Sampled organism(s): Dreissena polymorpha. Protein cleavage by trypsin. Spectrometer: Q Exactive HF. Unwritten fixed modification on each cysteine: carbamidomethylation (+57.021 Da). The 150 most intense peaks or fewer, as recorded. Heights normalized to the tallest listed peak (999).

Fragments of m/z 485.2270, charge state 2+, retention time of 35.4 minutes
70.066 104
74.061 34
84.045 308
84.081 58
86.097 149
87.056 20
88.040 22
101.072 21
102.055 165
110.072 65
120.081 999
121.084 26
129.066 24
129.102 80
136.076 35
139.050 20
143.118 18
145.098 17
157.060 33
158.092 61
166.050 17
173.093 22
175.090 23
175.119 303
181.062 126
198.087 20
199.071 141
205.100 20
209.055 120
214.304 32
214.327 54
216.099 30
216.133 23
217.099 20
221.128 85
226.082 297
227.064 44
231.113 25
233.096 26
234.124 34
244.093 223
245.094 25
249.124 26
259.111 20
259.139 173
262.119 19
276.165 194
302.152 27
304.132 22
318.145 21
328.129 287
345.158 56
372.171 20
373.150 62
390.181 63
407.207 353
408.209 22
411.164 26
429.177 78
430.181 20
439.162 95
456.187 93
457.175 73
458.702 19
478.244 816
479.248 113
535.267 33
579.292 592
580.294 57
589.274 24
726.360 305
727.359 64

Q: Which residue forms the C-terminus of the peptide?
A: Arginine, i.e. R.

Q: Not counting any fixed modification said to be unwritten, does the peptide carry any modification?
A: No, nothing to report.

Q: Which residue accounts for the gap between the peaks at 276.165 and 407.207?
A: Measured gap 131.042 versus residue mass 131.040: a match to methionine (M).

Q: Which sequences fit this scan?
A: {"ENFTAMTR": "99%"}

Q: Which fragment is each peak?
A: 175.119 (y1 +R); 276.165 (y2 +T); 407.207 (y3 +M); 478.244 (y4 +A); 579.292 (y5 +T); 726.360 (y6 +F); 244.093 (b2 +EN); 158.092 (y1-NH3); 259.139 (y2-NH3); 390.181 (y3-NH3); 231.113 (y4-NH3++); 226.082 (b2-H2O); 227.064 (b2-NH3); 373.150 (b3-H2O); 102.055 (a1); 216.099 (a2); 145.098 (internal TA-CO); 173.093 (internal TA); 205.100 (internal MT-CO); 221.128 (internal FT-CO); 233.096 (internal MT); 234.124 (internal NF-CO); 249.124 (internal FT); 262.119 (internal NF); 304.132 (internal TAM); 74.061 (imm T); 84.045 (imm E-H2O); 87.056 (imm N); 120.081 (imm F); 121.084 (imm F M+1); 245.094 (b2 M+1); 408.209 (y3 M+1); 479.248 (y4 M+1); 580.294 (y5 M+1); 727.359 (y6 M+1)

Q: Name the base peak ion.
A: The ion imm F gives the peak at m/z 120.081; it corresponds to the immonium ion of phenylalanine.

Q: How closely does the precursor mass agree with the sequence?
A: The theoretical value, m/z 485.2266, yields a relative error of +0.9 ppm.